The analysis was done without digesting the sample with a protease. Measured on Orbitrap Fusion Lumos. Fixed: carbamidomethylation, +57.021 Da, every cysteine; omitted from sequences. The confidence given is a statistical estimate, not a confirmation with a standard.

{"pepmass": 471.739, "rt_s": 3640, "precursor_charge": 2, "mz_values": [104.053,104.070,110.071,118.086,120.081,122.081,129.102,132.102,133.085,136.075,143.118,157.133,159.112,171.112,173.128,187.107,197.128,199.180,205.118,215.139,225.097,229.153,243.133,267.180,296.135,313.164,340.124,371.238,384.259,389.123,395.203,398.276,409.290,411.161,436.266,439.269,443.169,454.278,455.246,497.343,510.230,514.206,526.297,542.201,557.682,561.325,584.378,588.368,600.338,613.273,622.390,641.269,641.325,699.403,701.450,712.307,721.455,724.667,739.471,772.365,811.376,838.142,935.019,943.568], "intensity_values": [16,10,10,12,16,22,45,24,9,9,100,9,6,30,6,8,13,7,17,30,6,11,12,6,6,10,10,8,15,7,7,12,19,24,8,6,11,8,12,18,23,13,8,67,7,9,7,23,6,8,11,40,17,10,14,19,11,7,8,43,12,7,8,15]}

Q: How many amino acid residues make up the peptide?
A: It has 9 residues.

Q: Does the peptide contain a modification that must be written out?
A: Nope.

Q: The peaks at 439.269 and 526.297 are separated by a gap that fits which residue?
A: Subtraction gives 87.028, which matches the residue mass of serine (S) (87.032).

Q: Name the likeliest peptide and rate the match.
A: GLMDSHAVL
Assignment confidence: 0.99

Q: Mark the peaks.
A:
y1: 132.102
y4: 439.269
y5: 526.297
y6: 641.325
y7: 772.365
b2: 171.112
b6: 641.269
b7: 712.307
b8: 811.376
a2: 143.118
a6: 613.273
SHA internal: 296.135
DSH internal: 340.124
SHAV internal: 395.203
DSHA internal: 411.161
M immonium: 104.053
H immonium: 110.071

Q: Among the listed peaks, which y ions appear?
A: y1, y4, y5, y6 and y7.